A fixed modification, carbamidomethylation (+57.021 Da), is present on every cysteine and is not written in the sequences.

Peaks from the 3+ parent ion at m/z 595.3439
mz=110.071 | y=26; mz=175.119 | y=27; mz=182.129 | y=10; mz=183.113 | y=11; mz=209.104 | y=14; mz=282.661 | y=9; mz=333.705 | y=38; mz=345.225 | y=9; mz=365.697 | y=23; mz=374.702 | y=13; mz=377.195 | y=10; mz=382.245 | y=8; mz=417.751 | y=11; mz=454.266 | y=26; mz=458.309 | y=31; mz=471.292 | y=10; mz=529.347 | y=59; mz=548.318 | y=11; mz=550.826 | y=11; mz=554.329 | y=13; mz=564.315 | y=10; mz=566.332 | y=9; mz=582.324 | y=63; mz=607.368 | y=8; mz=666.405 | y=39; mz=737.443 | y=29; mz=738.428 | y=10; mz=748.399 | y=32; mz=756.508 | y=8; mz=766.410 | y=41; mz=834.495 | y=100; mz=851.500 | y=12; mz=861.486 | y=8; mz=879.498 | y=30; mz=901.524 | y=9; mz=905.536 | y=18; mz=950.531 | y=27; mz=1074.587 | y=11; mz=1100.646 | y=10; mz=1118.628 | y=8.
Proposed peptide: unidentified
Observed mass: 1783.010 Da

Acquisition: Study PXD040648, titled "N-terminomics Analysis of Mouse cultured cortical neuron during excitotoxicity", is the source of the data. The biological material was derived from Mus musculus. Proteolytic enzyme: trypsin. The measurements used LTQ Orbitrap as the mass spectrometer and HCD for fragmentation.